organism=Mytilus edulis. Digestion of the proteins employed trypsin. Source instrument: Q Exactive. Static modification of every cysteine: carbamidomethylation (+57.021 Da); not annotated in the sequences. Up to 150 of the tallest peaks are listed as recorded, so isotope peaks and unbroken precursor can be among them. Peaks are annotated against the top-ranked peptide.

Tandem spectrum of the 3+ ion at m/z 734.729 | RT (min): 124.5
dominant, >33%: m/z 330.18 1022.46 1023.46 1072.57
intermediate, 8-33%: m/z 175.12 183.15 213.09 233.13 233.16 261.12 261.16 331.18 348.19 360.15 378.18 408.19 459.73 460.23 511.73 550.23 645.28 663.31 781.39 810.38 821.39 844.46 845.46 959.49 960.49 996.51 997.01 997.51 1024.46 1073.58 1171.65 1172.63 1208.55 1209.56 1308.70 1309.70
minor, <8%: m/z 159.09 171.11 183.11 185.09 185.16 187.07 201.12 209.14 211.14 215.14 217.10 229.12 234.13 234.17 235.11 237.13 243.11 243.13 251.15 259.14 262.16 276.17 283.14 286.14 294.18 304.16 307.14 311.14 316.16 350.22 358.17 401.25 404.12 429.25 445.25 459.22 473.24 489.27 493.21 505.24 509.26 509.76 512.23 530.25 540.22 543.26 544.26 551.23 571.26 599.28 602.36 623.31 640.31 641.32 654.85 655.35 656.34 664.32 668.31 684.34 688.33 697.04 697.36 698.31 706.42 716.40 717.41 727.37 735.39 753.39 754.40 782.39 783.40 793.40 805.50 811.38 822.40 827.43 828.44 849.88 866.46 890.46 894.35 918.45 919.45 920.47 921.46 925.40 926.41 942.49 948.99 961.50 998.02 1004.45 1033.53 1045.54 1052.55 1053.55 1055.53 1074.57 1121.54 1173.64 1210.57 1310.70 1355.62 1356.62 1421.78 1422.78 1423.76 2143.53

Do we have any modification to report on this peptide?
No modification to report.

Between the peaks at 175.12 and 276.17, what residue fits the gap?
Difference 101.05, in line with threonine (T) (residue mass 101.05).

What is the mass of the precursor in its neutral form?
Taking the proton mass 1.00728 off the m/z and then multiplying by 3 gives 2201.165 Da.

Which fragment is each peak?
175.12 (y(1)); 183.15 (a(2)); 211.14 (b(2)); 259.14 (y(2)-NH3); 276.17 (y(2)); 358.17 (int. PPY); 408.19 (int. PYF); 489.27 (y(4)); 505.24 (int. PPYF); 571.26 (int. PYFY); 602.36 (y(5)); 654.85 (y(11)^2); 655.35 (y(11)^2+i); 668.31 (int. PPYFY); 684.34 (int. PYFYL); 716.40 (y(6)); 753.39 (a(6)); 754.40 (a(6)+i); 781.39 (b(6)); 782.39 (b(6)+i); 821.39 (int. PYFYLH); 822.40 (int. PYFYLH+i); 827.43 (y(7)-NH3); 828.44 (y(7)-NH3+i); 844.46 (y(7)); 845.46 (y(7)+i); 866.46 (y(14)^2); 959.49 (y(8)); 960.49 (y(8)+i); 961.50 (y(8)+2i); 996.51 (y(16)^2); 997.01 (y(16)^2+i); 997.51 (y(16)^2+2i); 998.02 (y(16)^2+3i); 1055.53 (y(9)-NH3); 1072.57 (y(9)); 1073.58 (y(9)+i); 1074.57 (y(9)+2i); 1171.65 (y(10)); 1308.70 (y(11)); 1309.70 (y(11)+i); 1310.70 (y(11)+2i); 1421.78 (y(12)); 1422.78 (y(12)+i)

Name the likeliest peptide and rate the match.
* IPPYFYLHVLDQNLNVTR (prob. 99%)

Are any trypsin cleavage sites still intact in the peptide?
No missed cleavages.

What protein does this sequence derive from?
MVP (MEDL_1283, A0A8S3PVS6), residues 31 to 48.

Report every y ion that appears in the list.
y1, y2, y4, y5, y6, y7, y8, y9, y10, y11, y12, y14 and y16.